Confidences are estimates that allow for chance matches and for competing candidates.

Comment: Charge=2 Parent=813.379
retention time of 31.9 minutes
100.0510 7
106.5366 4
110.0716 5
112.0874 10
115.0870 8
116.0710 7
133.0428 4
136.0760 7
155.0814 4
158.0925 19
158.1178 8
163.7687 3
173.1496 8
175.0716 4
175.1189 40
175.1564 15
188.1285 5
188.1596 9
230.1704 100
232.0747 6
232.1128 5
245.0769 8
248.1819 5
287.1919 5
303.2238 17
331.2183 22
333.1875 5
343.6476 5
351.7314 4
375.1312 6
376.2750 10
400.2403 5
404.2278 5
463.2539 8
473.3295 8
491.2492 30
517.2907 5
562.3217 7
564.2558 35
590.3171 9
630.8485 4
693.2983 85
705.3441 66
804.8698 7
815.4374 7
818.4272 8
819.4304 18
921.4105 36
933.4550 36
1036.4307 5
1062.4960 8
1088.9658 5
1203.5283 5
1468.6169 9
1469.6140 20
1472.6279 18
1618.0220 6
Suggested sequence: [+229.1629]-TC[+57.0215]VDIDEC[+57.0215]ATGR
Match probability: 99%
Alternatives: -
Molecular formula: C61[13C]4H109N18[15N]O25S2
Monoisotopic mass: 1624.7388 Da
Share of listed intensity explained: 71%
Backbone bonds with an ion: 10 of 11
Protein match: Nephronectin (Npnt, Q91V88)
Residues: 166-177
Species: Mus musculus
Residues the ladder does not order: T10-G11
Peak labels:
- Imm-R-17, 112.0874
- Imm-C(cam), 133.0428
- y1-17, 158.0925
- y1, 175.1189
- tag ion, 230.1704
- internal C[+57.0215]A, 232.0747
- internal DE, 245.0769
- a1, 303.2238
- b1, 331.2183
- y3, 333.1875
- internal C[+57.0215]VD, 375.1312
- y4, 404.2278
- a2, 463.2539
- b2, 491.2492
- a3, 562.3217
- y5, 564.2558
- b3, 590.3171
- y6, 693.2983
- b4, 705.3441
- precursor-17^2+, 804.8698
- b5, 818.4272
- y8, 921.4105
- b6, 933.4550
- y9, 1036.4307
- b7, 1062.4960

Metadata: The sample analysed here came from Mus musculus. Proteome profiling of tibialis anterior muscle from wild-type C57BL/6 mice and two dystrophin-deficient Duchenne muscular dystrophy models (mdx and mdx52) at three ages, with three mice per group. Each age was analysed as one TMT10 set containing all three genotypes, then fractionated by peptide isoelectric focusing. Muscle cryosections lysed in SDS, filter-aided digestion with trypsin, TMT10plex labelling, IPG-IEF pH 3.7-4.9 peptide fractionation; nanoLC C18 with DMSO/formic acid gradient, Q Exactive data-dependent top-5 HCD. Experimental condition: strain: C57BL/6 background; material: tibialis anterior muscle; health: mixed: healthy and Duchenne muscular dystrophy models; time: 80 weeks of age; multiplexed genotypes: wild type, mdx, mdx52 (3 mice each); fraction: IEF fraction 18. The peptides come from proteins digested with trypsin. Instrument = Q Exactive; fragmentation = HCD.